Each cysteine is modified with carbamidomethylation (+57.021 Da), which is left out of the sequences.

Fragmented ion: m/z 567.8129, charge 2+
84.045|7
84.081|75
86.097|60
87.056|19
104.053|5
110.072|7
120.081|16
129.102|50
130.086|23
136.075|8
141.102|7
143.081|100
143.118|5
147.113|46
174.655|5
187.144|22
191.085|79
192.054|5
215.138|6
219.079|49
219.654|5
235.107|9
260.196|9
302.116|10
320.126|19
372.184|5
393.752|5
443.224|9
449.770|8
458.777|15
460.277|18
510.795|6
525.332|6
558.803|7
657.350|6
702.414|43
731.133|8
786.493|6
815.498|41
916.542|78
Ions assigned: 147.113 [y1 +K] | 260.196 [y2 +I] | 460.277 [y4 +EA] | 702.414 [y5 +K(+114.04)] | 815.498 [y6 +L] | 916.542 [y7 +T] | 458.777 [y7^2+] | 219.079 [b2 +SM] | 320.126 [b3 +T] | 129.102 [y1-H2O] | 130.086 [y1-NH3] | 449.770 [y7-H2O^2+] | 302.116 [b3-H2O] | 191.085 [a2] | 558.803 [precursor-H2O^2+] | 187.144 [internal TL-CO] | 215.138 [internal TL] | 443.224 [internal K(+114.04)EA] | 84.045 [imm. E-H2O] | 84.081 [imm. K-NH3] | 86.097 [imm. L/I] | 104.053 [imm. M]
Peptide: SMTLK(+114.04)EAIK [confident]
Theoretical neutral mass: 1133.6114 Da
Intensity explained: 75%
Cleavages seen: 6 of 8
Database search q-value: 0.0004
Observed mass: 1133.611 Da

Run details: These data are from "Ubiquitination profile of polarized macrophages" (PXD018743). Organism: Mus musculus. Sample details: material: macrophages; treatment: vehicle (PBS); extract: K-ε-GG ubiquitin remnant peptide enrichment. The peptides result from digestion with trypsin. Run on Q Exactive, fragmented with HCD.